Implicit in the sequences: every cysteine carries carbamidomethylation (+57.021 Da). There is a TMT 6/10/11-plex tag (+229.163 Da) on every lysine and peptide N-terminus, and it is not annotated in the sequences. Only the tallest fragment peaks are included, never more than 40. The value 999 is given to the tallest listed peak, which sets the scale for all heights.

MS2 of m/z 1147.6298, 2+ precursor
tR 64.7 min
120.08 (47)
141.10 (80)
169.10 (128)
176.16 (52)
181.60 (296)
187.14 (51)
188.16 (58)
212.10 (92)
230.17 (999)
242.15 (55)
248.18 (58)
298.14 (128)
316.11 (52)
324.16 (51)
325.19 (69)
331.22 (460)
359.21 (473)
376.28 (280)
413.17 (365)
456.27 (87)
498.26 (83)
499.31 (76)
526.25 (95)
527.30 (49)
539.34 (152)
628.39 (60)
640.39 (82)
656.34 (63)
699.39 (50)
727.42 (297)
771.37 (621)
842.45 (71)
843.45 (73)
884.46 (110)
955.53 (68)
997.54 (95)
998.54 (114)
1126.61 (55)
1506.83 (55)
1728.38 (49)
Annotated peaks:
- 230.17: intact tag
- 771.37: b5
- 359.21: b1
- 331.22: a1
- 413.17: int PAED
- 727.42: y4
- 376.28: y1
- 539.34: y2
- 169.10: int PA
- 298.14: int PAE
- 998.54: b7 isotope
- 884.46: b6
- 997.54: b7
- 526.25: int PAEDI
- 456.27: b2
- 640.39: y3
- 141.10: int PA-CO
- 499.31: a3
- 843.45: y5 isotope
- 842.45: y5
- 955.53: y6
- 656.34: b4
- 242.15: int LQ
- 316.11: int AED
- 527.30: b3
Candidate sequences:
* EPAEDILQTLLDSTYK (prob. 99%)
Chemical formula: C97[13C]8H170N20[15N]2O34 | Monoisotopic mass: 2293.2459 Da | Error: -0.4 ppm | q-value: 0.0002 | From protein: Lanosterol 14-alpha demethylase (Cyp51a1, Q64654) | Position in protein: 276-291 | Precursor neutral mass: 2293.245 Da

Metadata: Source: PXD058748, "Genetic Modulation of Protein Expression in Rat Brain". The material is from Rattus norvegicus. The sample: material: whole brain. Digestion was done with trypsin. Which instrument and fragmentation? Orbitrap Fusion and HCD.